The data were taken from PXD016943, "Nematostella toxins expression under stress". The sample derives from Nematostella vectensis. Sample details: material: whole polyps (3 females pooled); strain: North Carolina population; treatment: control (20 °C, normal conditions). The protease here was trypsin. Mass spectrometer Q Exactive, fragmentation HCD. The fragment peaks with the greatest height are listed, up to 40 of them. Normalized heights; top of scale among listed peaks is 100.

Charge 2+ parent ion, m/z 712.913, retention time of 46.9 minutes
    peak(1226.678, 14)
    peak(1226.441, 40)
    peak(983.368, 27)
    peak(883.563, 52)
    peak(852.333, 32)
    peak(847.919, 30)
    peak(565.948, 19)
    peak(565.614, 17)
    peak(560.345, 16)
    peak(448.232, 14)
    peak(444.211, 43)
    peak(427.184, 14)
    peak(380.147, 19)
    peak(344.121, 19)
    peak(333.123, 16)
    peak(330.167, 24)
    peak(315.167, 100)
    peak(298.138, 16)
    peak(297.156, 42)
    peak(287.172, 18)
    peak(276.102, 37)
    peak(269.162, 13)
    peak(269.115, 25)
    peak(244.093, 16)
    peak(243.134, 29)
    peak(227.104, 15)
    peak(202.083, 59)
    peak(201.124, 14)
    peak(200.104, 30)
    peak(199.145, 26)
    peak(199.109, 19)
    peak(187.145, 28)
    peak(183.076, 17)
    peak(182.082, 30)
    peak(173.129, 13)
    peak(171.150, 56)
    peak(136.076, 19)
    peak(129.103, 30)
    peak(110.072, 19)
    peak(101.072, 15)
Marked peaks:
  560.345 y_5
  883.563 y_8
  1226.678 y_11
  199.145 b_2
  129.103 y_1-18
  171.150 a_2
Proposed sequence: VVNNDPIIGDKLK [90%]
Theoretical neutral mass: 1423.8035 Da; Matched intensity: 18%; Backbone bonds with an ion: 3 of 12; From protein: Alpha-1,4 glucan phosphorylase (NEMVEDRAFT_v1g246875, A7SR65); Protein positions: 581-593; Organism: Nematostella vectensis; Stretches of unproven order: N3-D5, P6-I8, G9-K13